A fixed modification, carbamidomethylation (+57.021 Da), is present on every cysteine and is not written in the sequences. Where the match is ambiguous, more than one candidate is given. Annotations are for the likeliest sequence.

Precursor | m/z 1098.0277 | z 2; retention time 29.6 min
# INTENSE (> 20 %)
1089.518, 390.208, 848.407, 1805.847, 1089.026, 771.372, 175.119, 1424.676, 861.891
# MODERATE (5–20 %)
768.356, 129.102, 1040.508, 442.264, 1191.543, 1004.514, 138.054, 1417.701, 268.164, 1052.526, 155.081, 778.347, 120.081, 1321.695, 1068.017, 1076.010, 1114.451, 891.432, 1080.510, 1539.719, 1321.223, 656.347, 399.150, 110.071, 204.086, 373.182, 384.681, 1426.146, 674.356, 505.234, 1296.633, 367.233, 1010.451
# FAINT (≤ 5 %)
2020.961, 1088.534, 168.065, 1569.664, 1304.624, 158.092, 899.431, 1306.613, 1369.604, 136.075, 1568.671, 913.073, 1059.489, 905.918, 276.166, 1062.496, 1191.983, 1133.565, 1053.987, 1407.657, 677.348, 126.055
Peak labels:
ion	m/z
y1	175.119
y2	276.166
y3	390.208
y4	505.234
y6	778.347
y7	891.432
y8	1004.514
y9	1133.565
y10	1296.633
y11	1424.676
y12	1539.719
y13(2+)	848.407
y14(2+)	905.918
b6	656.347
b7	771.372
b8	899.431
b9	1062.496
b10	1191.543
b11	1304.624
b12	1417.701
b15	1805.847
y3-NH3	373.182
y11-NH3	1407.657
y17-NH3(2+)	1053.987
a2	158.092
precursor-H2O(2+)	1089.026
precursor-NH3(2+)	1089.518
immonium Y	136.075
Hits:
* ANKADRDQYELLCLDNTR | 99%
Modified residues: only the fixed ones; Molecular formula: C90H147N29O33S; Precursor mass error: -1.3 ppm; Explained intensity: 66%; Backbone bonds with an ion: 13 of 17; Order taken from the database: A1-A4, C13-L14

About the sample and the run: The sample was obtained from Homo sapiens. Recorded for this sample: material: urine; clinical group: healthy; extract: protein fraction (ultrafiltration retentate, digested); fraction: fraction 7-9; method: LC-MS/MS, Q Exactive. The fragmentation method was HCD.